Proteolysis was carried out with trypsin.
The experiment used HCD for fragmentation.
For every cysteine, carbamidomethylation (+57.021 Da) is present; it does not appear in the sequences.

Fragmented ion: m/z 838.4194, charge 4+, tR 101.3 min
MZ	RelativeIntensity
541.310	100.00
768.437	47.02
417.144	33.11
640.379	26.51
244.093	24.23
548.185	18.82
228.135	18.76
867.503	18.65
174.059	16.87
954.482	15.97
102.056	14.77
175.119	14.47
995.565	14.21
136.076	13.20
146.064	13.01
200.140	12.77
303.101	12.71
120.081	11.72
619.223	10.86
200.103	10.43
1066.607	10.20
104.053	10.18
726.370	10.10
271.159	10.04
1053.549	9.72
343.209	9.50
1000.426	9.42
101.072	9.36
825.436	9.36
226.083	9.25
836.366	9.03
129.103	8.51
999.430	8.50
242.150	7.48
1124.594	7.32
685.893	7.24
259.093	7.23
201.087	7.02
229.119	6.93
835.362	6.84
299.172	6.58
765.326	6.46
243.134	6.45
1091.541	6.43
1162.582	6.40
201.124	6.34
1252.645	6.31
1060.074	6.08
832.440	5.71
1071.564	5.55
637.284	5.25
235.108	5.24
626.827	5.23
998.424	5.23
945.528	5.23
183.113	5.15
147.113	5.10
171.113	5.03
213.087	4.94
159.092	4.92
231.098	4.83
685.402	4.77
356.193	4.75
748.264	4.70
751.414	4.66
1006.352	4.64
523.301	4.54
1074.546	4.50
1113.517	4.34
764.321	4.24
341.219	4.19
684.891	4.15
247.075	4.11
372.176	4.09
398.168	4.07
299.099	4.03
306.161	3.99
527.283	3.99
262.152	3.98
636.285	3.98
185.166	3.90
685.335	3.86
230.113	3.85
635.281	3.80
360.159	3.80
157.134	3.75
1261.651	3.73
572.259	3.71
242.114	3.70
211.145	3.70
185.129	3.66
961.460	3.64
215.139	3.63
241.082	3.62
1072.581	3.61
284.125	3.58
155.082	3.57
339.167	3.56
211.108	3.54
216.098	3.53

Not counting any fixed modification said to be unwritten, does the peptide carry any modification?
Yes - acetylation on the N-terminus.

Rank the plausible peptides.
  (+42.01)-MENMAEEELLPLEKEEVEVAQVQVPTPAR [very high, 99%]

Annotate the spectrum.
  541.310 y5
  768.437 y7
  417.144 b3
  640.379 y6
  244.093 internal EN
  548.185 b4
  228.135 internal QV
  867.503 y8
  174.059 b1
  102.056 immonium E
  175.119 y1
  995.565 y9
  146.064 a1
  200.140 internal QV-CO
  303.101 b2
  619.223 b5
  200.103 internal AQ
  1066.607 y10
  104.053 immonium M
  726.370 internal PLEKEE
  271.159 y5^2
  343.209 y3
  101.072 immonium Q
  226.083 internal EN-H2O
  259.093 internal EE
  201.087 internal AE
  229.119 internal EV
  299.172 internal VAQ
  243.134 internal EL
  201.124 internal EV-CO
  1060.074 y19^2
  171.113 internal VA
  231.098 internal EE-CO
  356.193 internal QVQ
  748.264 b6
  751.414 y7-NH3
  1006.352 b8
  523.301 y5-H2O
  372.176 internal EEL
  262.152 y5-H2O^2
  211.145 internal LP
  215.139 internal EL-CO
  241.082 internal EE-H2O
  211.108 internal EV-H2O
  216.098 internal EN-CO

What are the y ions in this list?
y1, y3, y5, y6, y7, y8, y9, y10 and y19.

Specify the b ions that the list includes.
b1, b2, b3, b4, b5, b6 and b8.

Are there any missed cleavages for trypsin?
1 missed: after K14.

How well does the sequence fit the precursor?
By calculation the m/z is 838.4178, which means an error of +1.9 ppm.